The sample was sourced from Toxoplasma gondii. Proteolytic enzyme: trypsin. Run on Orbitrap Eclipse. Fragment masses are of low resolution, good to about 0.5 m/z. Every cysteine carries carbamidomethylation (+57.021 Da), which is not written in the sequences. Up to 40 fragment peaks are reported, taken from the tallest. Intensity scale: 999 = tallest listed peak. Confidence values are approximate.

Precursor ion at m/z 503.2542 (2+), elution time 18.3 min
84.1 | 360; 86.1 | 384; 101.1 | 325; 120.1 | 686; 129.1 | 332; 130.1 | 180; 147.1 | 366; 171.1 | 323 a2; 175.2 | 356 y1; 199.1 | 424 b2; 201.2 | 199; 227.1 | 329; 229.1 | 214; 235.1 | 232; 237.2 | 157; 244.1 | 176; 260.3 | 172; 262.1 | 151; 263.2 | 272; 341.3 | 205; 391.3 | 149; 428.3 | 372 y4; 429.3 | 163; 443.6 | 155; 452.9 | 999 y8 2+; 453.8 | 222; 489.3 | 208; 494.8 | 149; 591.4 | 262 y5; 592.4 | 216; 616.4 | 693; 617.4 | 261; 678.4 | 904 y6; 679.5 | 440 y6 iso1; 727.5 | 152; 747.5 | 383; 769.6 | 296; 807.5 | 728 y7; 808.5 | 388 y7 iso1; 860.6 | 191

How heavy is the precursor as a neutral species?
Using (m/z − 1.00728) × 2, the mass is 1004.494 Da.

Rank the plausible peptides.
1. TPESYGPVR - confident

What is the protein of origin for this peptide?
RNA recognition motif-containing protein (TGME49_223930, A0A125YNA1), residues 248 to 256.

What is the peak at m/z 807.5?
The ion y7 gives the peak at m/z 807.5; it corresponds to the last 7 residues (ESYGPVR), charge 1+.